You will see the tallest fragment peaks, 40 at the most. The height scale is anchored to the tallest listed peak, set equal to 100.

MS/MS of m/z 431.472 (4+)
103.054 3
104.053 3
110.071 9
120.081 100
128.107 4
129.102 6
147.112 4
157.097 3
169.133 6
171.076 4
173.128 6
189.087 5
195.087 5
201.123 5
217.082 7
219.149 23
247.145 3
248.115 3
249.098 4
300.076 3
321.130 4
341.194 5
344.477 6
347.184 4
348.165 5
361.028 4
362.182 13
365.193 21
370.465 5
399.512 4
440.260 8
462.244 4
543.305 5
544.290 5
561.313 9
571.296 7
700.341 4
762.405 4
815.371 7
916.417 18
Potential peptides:
- QHVPVFVTDEMVGHK	99%
Formula: C77H119N21O22S; Calculated mass: 1721.8559 Da; Share of listed intensity explained: 83%; Bonds covered: 10 of 14; Source protein: Small ribosomal subunit protein uS19 (rpsS, P0A7U5); Residues: 56-70; Residues whose order the peaks leave open: Q1-V3, F6-V7, G13-H14
Interpreted peaks: 104.053 (immonium M), 110.071 (immonium H), 120.081 (immonium F), 129.102 (y1-H2O), 147.112 (y1), 157.097 (VG internal), 173.128 (VT-CO internal), 189.087 (TD-CO internal), 195.087 (GH internal), 201.123 (VT internal), 217.082 (TD internal), 219.149 (VF-CO internal), 247.145 (VF internal), 248.115 (b2-H2O), 249.098 (b2-NH3), 341.194 (y3), 347.184 (b3-H2O), 348.165 (b3-NH3), 365.193 (b3), 440.260 (y4), 462.244 (b4), 543.305 (b5-H2O), 544.290 (b5-NH3), 561.313 (b5), 571.296 (y5), 700.341 (y6), 815.371 (y7), 916.417 (y8)

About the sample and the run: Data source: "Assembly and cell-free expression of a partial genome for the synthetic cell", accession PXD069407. Conditions of this sample: material: cell-free expression reaction (PURE system); time: 16 h at 37 °C; extract: tryptic digest. enzyme=trypsin. MS used: Q Exactive.